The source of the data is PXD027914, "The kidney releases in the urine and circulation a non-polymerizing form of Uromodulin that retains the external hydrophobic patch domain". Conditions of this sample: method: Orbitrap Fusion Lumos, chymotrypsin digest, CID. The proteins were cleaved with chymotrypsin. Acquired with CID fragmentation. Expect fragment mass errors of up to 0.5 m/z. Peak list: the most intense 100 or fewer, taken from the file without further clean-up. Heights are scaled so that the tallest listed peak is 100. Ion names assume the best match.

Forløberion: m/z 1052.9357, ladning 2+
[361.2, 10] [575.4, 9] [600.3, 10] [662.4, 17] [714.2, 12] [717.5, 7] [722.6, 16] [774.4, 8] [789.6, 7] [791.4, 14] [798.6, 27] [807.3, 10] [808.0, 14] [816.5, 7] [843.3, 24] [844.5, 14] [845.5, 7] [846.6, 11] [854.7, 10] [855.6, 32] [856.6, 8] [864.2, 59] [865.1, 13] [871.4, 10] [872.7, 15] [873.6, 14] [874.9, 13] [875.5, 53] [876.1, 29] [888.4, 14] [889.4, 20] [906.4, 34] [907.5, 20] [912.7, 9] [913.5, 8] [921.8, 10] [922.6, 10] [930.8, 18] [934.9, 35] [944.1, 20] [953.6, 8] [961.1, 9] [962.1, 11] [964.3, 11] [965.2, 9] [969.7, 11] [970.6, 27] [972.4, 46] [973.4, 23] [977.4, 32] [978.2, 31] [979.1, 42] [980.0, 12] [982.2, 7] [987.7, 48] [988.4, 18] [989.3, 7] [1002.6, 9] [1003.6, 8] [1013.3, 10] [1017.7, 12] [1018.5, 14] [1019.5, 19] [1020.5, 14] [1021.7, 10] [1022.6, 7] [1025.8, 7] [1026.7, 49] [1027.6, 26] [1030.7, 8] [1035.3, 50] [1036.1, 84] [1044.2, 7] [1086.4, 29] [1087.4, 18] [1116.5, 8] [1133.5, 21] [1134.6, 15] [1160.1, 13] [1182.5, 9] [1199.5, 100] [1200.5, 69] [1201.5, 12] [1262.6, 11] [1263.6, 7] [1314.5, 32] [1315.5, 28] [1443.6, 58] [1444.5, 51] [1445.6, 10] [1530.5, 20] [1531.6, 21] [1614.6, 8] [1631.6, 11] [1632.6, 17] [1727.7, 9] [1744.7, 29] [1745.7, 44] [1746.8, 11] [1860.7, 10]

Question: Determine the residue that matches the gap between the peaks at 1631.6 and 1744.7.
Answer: A gap of 113.1 fits leucine or isoleucine (L/I), residue mass 113.1.

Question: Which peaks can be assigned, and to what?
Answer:
m/z 361.2: y3
m/z 575.4: y5
m/z 600.3: b5
m/z 662.4: y6
m/z 714.2: b6
m/z 774.4: y7-NH3
m/z 791.4: y7
m/z 816.5: b14^2
m/z 843.3: b7
m/z 844.5: b7 M+1
m/z 888.4: y8-H2O
m/z 889.4: y8-NH3
m/z 906.4: y8
m/z 907.5: y8 M+1
m/z 972.4: b8
m/z 973.4: b8 M+1
m/z 1019.5: y9
m/z 1020.5: y9 M+1
m/z 1086.4: b9
m/z 1087.4: b9 M+1
m/z 1116.5: y10-NH3
m/z 1133.5: y10
m/z 1134.6: y10 M+1
m/z 1182.5: b10-NH3
m/z 1199.5: b10
m/z 1200.5: b10 M+1
m/z 1262.6: y11
m/z 1263.6: y11 M+1
m/z 1314.5: b11
m/z 1315.5: b11 M+1
m/z 1443.6: b12
m/z 1444.5: b12 M+1
m/z 1530.5: b13
m/z 1531.6: b13 M+1
m/z 1614.6: b14-NH3
m/z 1631.6: b14
m/z 1727.7: b15-NH3
m/z 1744.7: b15

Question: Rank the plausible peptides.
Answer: HTMDDNEENLDESTIDNL
Match confidence: high

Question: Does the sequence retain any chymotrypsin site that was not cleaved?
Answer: 1 skipped, after L10.